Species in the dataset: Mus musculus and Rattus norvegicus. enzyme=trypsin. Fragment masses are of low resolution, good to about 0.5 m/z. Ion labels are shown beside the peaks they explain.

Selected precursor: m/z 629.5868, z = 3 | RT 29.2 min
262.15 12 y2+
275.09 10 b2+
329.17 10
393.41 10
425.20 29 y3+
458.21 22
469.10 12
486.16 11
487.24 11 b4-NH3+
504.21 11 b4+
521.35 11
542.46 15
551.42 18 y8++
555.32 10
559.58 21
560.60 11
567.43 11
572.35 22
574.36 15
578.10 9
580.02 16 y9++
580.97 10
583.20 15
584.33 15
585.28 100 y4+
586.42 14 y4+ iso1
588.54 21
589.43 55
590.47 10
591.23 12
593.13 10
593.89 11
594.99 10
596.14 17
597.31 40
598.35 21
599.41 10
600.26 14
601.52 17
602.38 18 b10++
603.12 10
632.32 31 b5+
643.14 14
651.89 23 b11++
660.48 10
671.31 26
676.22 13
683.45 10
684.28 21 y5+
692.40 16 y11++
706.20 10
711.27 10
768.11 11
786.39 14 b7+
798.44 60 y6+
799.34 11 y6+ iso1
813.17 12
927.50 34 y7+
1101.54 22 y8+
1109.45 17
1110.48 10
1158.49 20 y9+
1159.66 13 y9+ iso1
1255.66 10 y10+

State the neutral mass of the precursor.
1885.739 Da [(m/z − 1.00728) × 3].

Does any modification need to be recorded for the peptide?
Yes, report carbamidomethylation on C1, propionamide on C8 and carbamidomethylation on C12.

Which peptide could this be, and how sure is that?
1. C[+57.0215]NTQQPGC[+71.0371]ENVC[+57.0215]YDK [0.90]